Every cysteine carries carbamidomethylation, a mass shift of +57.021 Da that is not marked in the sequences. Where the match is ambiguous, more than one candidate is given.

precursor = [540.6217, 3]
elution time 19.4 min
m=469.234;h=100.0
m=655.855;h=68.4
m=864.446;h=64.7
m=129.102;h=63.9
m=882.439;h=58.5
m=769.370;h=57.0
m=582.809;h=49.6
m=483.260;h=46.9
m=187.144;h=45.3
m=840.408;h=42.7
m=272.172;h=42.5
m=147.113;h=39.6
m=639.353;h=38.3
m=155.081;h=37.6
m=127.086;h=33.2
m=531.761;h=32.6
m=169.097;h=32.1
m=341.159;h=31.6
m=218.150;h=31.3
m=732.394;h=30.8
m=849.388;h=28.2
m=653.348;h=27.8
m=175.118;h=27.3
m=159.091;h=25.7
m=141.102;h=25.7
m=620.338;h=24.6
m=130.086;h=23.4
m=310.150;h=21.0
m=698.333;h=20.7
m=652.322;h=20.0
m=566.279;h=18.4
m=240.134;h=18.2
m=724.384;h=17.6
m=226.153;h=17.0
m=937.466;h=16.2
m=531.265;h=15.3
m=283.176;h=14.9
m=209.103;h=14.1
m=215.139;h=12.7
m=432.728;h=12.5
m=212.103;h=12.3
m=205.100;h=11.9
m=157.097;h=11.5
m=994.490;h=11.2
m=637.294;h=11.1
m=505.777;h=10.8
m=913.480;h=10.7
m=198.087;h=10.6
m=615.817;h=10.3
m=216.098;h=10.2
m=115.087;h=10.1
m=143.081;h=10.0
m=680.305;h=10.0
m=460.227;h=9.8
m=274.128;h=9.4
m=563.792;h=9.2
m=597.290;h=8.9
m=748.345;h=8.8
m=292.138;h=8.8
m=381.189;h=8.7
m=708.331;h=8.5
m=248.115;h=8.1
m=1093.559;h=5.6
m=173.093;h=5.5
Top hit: ATHALGRPGTPDEVAK
Certainty: confident
Modifications: none
Theoretical neutral mass: 1618.8427 Da
Precursor mass error: +0.3 ppm
Share of listed intensity explained: 27%
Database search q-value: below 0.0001
Protein match: Ketoreductase domain-containing protein (A0A7M7LJY3)
Measured neutral mass: 1618.843 Da
Order taken from the database: A1-T2, G6-E13
Ion assignments: [(129.102, "y1-H2O"), (130.086, "y1-NH3"), (147.113, "y1"), (155.081, "b2-H2O"), (173.093, "b2"), (218.150, "y2"), (292.138, "b3-H2O"), (310.150, "b3"), (381.189, "b4"), (483.260, "y14+++"), (563.792, "y11++"), (620.338, "y12++"), (652.322, "b13++"), (655.855, "y13++"), (724.384, "y14++")]

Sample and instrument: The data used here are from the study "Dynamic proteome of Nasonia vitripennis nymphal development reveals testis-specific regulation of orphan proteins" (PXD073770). Material from Nasonia vitripennis was analysed. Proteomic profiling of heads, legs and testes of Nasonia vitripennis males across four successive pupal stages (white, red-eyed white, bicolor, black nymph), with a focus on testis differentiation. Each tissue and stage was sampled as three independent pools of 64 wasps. The protein sample was treated with trypsin for digestion. Analysis was carried out on Q Exactive HF.